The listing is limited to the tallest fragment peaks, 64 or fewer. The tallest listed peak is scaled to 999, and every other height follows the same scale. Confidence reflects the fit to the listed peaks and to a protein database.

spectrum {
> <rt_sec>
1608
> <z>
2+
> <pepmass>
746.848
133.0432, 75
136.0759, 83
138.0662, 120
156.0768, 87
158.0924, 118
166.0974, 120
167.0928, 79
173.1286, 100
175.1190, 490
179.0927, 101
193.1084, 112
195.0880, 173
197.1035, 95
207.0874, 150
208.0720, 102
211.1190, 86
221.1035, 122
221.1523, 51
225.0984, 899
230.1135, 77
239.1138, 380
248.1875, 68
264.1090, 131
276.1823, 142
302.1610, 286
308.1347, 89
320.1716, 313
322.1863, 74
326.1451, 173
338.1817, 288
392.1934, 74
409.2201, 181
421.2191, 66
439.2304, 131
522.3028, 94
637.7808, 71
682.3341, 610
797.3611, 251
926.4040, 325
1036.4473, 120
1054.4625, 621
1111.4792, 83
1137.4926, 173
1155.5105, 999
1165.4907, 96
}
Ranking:
1. ISHTQEDC[Carbamidomethyl]LSFR, probability 0.99
Bonds covered: 9 of 11
From protein: Complement C3 (C3, A0A9L0RG95)
Precursor neutral mass: 1491.681 Da
Order not fixed by the main ion series: I1-H3
Assignments: 1155.5105 is y9, 225.0984 is internal SH, 1054.4625 is y8, 682.3341 is y5, 175.1190 is y1, 239.1138 is internal HT, 926.4040 is y7, 320.1716 is b3-H2O, 338.1817 is b3, 797.3611 is y6, 409.2201 is y3, 1137.4926 is y9-H2O, 326.1451 is internal SHT, 207.0874 is internal SH-H2O, 439.2304 is b4, 221.1035 is internal HT-H2O, 1036.4473 is y8-H2O, 158.0924 is y1-NH3, 173.1286 is a2, 197.1035 is internal SH-CO, 522.3028 is y4, 308.1347 is internal SHT-H2O, 211.1190 is internal HT-CO, 230.1135 is internal TQ, 133.0432 is imm. C(cam), 322.1863 is y2, 392.1934 is y3-NH3, 637.7808 is y10-H2O++, 421.2191 is b4-H2O

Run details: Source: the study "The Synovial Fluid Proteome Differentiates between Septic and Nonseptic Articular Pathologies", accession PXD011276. Species of origin: Equus caballus. Synovial fluid treated with hyaluronidase, low-abundance proteins enriched with ProteoMiner beads, on-bead trypsin digestion with RapiGest; nano-LC C18 2 h gradient, Q Exactive HF positive DDA top12 HCD; Progenesis QI label-free quantification. Conditions of this sample: material: synovial fluid; health: osteoarthritis; extract: ProteoMiner low-abundance protein enrichment, on-bead tryptic digest. Proteolytic enzyme: trypsin.